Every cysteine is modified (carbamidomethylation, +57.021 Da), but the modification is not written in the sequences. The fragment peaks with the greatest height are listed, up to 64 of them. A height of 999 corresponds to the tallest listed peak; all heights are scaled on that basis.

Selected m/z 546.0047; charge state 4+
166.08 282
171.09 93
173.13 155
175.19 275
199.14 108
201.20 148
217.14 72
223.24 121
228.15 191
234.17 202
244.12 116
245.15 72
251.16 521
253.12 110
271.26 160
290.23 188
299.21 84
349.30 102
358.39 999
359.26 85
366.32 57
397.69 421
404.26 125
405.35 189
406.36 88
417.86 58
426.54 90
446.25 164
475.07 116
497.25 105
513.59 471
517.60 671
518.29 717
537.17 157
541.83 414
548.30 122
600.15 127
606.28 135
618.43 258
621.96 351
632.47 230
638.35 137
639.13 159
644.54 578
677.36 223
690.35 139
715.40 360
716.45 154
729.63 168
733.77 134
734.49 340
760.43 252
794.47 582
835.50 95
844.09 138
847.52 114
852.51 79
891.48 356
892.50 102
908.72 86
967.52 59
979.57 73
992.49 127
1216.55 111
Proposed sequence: IHN(+0.98)EDNSQFKDHPTLNDR [uncertain]; or IHNEDN(+0.98)SQFKDHPTLNDR [outside chance]; or IHNEDNSQ(+0.98)FKDHPTLNDR [outside chance]
Same sequence; the site is what is uncertain.
Measured neutral mass: 2179.990 Da
Assigned peaks (top candidate):
166.08 282 ?
171.09 93 ?
173.13 155 ?
175.19 275 y1
199.14 108 ?
201.20 148 ?
217.14 72 ?
223.24 121 a2
228.15 191 ?
234.17 202 ?
244.12 116 ?
245.15 72 ?
251.16 521 b2
253.12 110 ?
271.26 160 ?
290.23 188 y2
299.21 84 ?
349.30 102 ?
358.39 999 y6²⁺
359.26 85 ?
366.32 57 b3
397.69 421 ?
404.26 125 y3
405.35 189 ?
406.36 88 ?
417.86 58 y7-H2O²⁺
426.54 90 ?
446.25 164 ?
475.07 116 ?
497.25 105 ?
513.59 471 ?
517.60 671 ?
518.29 717 ?
537.17 157 ?
541.83 414 precursor-H2O⁴⁺
548.30 122 y9²⁺
600.15 127 ?
606.28 135 y15³⁺
618.43 258 y5
621.96 351 y10²⁺
632.47 230 ?
638.35 137 ?
639.13 159 ?
644.54 578 y16³⁺
677.36 223 ?
690.35 139 y17³⁺
715.40 360 y6
716.45 154 y6 M+1
729.63 168 y12²⁺
733.77 134 b12²⁺
734.49 340 ?
760.43 252 ?
794.47 582 ?
835.50 95 ?
844.09 138 y14²⁺
847.52 114 ?
852.51 79 y7
891.48 356 ?
892.50 102 ?
908.72 86 y15²⁺
967.52 59 y8
979.57 73 ?
992.49 127 ?
1216.55 111 ?

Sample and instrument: The specimen is from Homo sapiens. The sample: strain: HEK293T; material: cells; treatment: tandem affinity purification with SFB-TLK1 bait; extract: streptavidin and S-protein affinity purified complexes. The peptides come from proteins digested with trypsin. These spectra were measured on Orbitrap Fusion Lumos. The fragment scans are low resolution (about ±0.5 m/z).